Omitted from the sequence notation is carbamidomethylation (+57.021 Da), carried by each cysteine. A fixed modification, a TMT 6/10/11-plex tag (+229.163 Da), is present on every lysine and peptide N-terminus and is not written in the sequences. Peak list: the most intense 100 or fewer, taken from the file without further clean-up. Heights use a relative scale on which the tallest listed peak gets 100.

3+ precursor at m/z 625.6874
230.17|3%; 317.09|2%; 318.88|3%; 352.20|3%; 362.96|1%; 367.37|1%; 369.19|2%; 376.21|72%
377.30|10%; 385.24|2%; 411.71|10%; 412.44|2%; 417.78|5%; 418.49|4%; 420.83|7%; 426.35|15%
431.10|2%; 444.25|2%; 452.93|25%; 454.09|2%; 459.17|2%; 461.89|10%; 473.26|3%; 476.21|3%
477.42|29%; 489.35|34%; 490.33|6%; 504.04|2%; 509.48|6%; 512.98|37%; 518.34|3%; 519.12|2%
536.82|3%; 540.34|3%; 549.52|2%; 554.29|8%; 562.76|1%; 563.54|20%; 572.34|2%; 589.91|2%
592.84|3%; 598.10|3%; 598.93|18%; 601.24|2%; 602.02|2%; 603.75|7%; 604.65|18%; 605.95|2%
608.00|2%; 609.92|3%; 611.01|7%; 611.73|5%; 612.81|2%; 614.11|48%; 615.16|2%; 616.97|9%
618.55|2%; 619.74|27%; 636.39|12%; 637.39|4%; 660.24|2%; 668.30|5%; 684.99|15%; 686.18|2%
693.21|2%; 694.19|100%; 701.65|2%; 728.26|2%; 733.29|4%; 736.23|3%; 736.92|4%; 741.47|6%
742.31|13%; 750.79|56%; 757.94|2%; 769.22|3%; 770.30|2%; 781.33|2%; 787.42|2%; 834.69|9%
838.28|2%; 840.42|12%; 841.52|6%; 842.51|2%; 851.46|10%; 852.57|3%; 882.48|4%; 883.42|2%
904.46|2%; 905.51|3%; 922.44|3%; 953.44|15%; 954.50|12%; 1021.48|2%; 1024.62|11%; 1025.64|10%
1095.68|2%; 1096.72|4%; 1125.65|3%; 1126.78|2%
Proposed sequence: YFQTALATNM(+15.99)IK
Probability correct: 99%
Molecular formula: C80[13C]8H141N17[15N]2O23S
Calculated mass: 1874.0378 Da
Precursor mass error: +1.4 ppm
Matched intensity: 68%
Bonds covered: 10 of 11
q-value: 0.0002
From protein: Membrane carrier 4 (PAPYR_9238, M4QWA2)
Protein positions: 77-88
Organism: Paratrimastix pyriformis
Stretches of unproven order: T4-A5
Labelled peaks: 376.21 = y1; 489.35 = y2; 636.39 = y3; 851.46 = y5; 426.35 = y5++; 922.44 = y6; 461.89 = y6++; 518.34 = y7++; 604.65 = y9++; 742.31 = y11++; 540.34 = b2; 668.30 = b3; 840.42 = b5; 953.44 = b6; 477.42 = b6++; 1024.62 = b7; 512.98 = b7++; 1125.65 = b8; 563.54 = b8++; 694.19 = b10++; 750.79 = b11++; 904.46 = y6-H2O; 905.51 = y6-NH3; 452.93 = y6-H2O++; 684.99 = b10-H2O++; 554.29 = y8++ or b8-H2O++; 619.74 = parent-H2O+++; 377.30 = y1 isotope; 490.33 = y2 isotope; 637.39 = y3 isotope; 841.52 = b5 isotope; 852.57 = y5 isotope; 1126.78 = b8 isotope

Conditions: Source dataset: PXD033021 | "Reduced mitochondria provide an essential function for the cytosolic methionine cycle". Sample organism: Paratrimastix pyriformis. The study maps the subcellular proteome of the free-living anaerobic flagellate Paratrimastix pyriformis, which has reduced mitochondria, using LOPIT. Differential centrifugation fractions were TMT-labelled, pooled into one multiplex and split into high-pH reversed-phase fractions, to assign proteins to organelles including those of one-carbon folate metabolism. Sample conditions: material: cells; tmt channels: differential centrifugation subcellular fractions (LOPIT). Cleavage enzyme: trypsin. Instrument = Orbitrap Fusion; fragmentation = CID. Low-resolution MS/MS; allow 0.5 m/z on fragment masses.